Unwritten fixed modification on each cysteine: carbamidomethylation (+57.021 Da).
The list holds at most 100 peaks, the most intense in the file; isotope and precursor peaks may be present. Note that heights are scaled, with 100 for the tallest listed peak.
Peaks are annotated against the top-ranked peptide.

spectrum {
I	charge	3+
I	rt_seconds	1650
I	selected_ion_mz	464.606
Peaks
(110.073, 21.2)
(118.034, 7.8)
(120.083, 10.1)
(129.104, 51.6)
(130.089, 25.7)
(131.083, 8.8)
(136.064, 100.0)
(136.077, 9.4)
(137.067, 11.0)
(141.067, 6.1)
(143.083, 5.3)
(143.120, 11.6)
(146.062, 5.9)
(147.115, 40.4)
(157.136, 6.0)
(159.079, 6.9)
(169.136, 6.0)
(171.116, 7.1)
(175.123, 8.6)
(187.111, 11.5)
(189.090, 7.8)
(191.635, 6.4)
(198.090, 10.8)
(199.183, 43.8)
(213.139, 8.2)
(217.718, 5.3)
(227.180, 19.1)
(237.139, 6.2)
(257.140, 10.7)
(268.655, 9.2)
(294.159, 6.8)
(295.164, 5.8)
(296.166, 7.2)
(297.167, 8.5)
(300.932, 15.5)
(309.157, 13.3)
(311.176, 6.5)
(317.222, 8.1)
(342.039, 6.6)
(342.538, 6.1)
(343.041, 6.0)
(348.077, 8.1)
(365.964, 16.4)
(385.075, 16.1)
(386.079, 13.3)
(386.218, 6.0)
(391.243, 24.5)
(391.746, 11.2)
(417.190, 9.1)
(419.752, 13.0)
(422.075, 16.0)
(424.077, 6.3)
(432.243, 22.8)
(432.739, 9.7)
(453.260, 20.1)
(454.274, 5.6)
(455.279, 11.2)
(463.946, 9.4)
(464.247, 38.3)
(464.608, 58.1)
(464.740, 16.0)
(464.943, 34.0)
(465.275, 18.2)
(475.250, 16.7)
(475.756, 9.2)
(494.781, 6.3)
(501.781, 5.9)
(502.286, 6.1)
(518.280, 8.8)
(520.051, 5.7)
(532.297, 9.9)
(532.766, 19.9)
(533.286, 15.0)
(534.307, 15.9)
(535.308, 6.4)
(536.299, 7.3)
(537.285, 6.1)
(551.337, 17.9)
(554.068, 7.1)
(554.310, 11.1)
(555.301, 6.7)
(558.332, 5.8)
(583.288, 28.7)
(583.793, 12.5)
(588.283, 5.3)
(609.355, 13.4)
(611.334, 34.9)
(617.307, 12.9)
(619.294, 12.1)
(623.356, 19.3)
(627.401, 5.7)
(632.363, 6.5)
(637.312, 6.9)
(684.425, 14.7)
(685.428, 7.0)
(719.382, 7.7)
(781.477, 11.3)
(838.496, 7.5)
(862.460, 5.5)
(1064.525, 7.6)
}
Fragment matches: 129.104 [y1-H2O], 130.089 [y1-NH3], 147.115 [y1], 257.140 [b2], 268.655 [b5-H2O^2+], 297.167 [b6-H2O^2+], 391.243 [y7^2+], 391.746 [y7^2+ M+1], 419.752 [y8^2+], 453.260 [b4], 464.608 [precursor^3+], 464.943 [precursor^3+ M+1], 465.275 [precursor^3+ M+2], 518.280 [b10^2+], 536.299 [b5-H2O], 537.285 [b5-NH3], 554.310 [b5], 611.334 [b6], 623.356 [b12^2+], 627.401 [y5], 684.425 [y6], 685.428 [y6 M+1], 781.477 [y7], 838.496 [y8]
Proposed sequence: [Carbamyl]-GRPVTGPGNRPLK [0.80]

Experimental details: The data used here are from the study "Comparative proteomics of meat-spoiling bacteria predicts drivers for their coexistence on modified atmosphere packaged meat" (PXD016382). Sample conditions: material: bacterial cells; medium: meat simulation medium; time: exponential growth phase. The peptides result from digestion with trypsin. Which instrument and fragmentation? Q Exactive HF-X and HCD.